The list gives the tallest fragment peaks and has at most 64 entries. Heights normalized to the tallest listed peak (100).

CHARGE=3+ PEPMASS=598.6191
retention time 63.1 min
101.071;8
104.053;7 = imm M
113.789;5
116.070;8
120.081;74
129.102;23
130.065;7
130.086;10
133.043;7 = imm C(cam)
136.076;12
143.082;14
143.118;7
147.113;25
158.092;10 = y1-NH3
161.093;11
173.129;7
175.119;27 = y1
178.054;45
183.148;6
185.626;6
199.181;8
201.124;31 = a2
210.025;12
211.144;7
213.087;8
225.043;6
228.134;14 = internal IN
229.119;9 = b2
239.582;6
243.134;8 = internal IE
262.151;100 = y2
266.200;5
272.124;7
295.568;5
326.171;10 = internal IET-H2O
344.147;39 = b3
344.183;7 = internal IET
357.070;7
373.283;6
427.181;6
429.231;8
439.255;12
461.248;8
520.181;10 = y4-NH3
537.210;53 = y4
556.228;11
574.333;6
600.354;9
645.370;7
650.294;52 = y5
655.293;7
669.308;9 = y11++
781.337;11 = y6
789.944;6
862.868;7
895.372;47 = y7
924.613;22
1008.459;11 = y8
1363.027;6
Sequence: IDDIETVINMLC[Carbamidomethyl]N[Deamidated]SR (confidence 0.99)
Mods: carbamidomethylation on C12 and deamidation on N13
Precursor error: +1.1 ppm
Cleavages seen: 10 of 14
Neutral mass: 1792.835 Da

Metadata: Material from Homo sapiens was analysed. Experimental condition: material: ejaculated spermatozoa. Digested with trypsin. Note that fragmentation was by HCD.